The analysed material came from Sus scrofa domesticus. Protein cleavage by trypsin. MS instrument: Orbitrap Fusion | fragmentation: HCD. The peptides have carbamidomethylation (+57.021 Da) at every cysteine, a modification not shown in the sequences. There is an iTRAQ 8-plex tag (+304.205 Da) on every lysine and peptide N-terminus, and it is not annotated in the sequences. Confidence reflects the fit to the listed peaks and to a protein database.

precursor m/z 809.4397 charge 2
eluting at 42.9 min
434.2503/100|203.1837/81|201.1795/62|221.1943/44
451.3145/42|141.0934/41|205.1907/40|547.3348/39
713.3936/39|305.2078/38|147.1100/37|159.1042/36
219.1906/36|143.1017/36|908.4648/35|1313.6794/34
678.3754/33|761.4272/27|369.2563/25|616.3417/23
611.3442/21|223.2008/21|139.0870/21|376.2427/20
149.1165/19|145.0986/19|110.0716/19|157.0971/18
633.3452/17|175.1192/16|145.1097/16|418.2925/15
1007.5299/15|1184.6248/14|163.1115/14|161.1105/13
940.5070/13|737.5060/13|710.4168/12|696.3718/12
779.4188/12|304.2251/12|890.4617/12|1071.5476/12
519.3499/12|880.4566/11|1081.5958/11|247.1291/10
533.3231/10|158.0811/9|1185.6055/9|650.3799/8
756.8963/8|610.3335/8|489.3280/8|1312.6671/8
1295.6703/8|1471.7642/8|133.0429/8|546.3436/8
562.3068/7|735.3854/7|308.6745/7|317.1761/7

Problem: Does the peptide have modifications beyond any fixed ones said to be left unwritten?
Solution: Negative.

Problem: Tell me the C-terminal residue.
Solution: The residue is lysine (K).

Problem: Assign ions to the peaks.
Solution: [(451.3145, "y1"), (611.3442, "y2"), (710.4168, "y3"), (940.5070, "y5"), (1071.5476, "y6"), (1184.6248, "y7"), (434.2503, "b1"), (547.3348, "b2"), (678.3754, "b3"), (779.4188, "b4"), (908.4648, "b5"), (1007.5299, "b6"), (890.4617, "b5-18"), (650.3799, "a3"), (133.0429, "C(cam) immonium"), (305.2078, "tag ion")]

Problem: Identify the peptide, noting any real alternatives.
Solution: ELMTEVCK
Match confidence: 99%
Other possibilities: none

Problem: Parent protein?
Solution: Myomesin-1 (MYOM1, A0A480KXA1), residues 1418 to 1425 (shared; other genes: 4).

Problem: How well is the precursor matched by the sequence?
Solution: The deviation from the calculated m/z of 809.4436 is -4.9 ppm.

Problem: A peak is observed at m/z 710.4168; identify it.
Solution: The ion observed at m/z 710.4168 is y3. It represents the last 3 residues (VCK), charge 1+.